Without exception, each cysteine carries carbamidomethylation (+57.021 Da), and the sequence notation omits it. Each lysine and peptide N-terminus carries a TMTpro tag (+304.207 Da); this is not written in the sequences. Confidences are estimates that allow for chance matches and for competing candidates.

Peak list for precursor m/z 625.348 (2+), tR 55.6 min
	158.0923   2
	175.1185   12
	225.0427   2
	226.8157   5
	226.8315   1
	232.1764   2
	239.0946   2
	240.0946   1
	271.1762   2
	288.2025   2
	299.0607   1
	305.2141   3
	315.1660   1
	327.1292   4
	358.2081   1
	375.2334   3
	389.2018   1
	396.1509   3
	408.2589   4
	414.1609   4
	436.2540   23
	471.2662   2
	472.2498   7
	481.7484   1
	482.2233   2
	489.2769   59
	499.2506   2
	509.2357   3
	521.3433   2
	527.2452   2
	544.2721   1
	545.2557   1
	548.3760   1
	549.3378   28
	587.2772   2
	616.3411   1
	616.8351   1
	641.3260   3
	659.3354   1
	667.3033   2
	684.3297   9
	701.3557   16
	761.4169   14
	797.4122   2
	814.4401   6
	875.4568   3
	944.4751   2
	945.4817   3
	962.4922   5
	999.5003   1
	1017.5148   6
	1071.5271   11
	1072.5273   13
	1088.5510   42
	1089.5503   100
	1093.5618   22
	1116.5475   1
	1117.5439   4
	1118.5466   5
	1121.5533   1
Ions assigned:
- y1, 175.1185
- y2, 288.2025
- y3, 375.2334
- y4, 489.2769
- y6, 701.3557
- y7, 814.4401
- b1, 436.2540
- b2, 549.3378
- b4, 761.4169
- b5, 875.4568
- b6, 962.4922
- y1-NH3, 158.0923
- y2-NH3, 271.1762
- y3-NH3, 358.2081
- y4-H2O, 471.2662
- y4-NH3, 472.2498
- y5-NH3, 587.2772
- y6-NH3, 684.3297
- y7-NH3, 797.4122
- b6-H2O, 944.4751
- a1, 408.2589
- a2, 521.3433
- prec-H2O++, 616.3411
- prec-NH3++, 616.8351
- int. NSL, 315.1660
- int. PDN, 327.1292
- int. PDNS, 414.1609
- int. PDNSL, 527.2452
- whole tag, 305.2141
Best hit: MIPDNSLR
Posterior probability: 0.99
Next best: none close
PTMs: only the fixed ones; Theoretical neutral mass: 1248.6821 Da; Stretches of unproven order: P3-D4

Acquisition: The digesting enzyme was trypsin. What were the spectra measured on? Orbitrap Fusion Lumos.